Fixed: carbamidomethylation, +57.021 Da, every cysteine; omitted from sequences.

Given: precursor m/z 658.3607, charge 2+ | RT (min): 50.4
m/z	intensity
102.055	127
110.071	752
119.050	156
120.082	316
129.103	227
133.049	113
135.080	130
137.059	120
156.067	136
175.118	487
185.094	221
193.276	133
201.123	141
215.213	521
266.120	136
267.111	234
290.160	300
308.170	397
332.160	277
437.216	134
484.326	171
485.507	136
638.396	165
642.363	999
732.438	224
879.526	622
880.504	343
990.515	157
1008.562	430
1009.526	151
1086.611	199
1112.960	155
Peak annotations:
175.118	y1
484.326	y4
732.438	y6
879.526	y7
1008.562	y8
308.170	b3
437.216	b4
290.160	b3-H2O
267.111	HE internal
102.055	imm. E
110.071	imm. H
120.082	imm. F
Ranked matches:
1) GLHEFFTPVLR (prob. 0.99)
Elemental formula: C63H94N16O15
Calculated mass: 1314.7085 Da
Precursor error: -1.2 ppm
Explained intensity: 48%
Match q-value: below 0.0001
From protein: 3-oxoacyl-[acyl-carrier-protein] reductase [NADH] (fabG4, I6Y778)
Protein's organism: Mycobacterium tuberculosis

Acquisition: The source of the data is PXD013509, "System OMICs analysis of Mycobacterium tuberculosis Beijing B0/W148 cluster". Origin (species): Mycobacterium tuberculosis. The sample: material: cells; medium: Middlebrook 7H9 with OADC; extract: whole-cell lysate, in-gel trypsin digest. Digestion of the proteins employed trypsin. MS instrument: Q Exactive.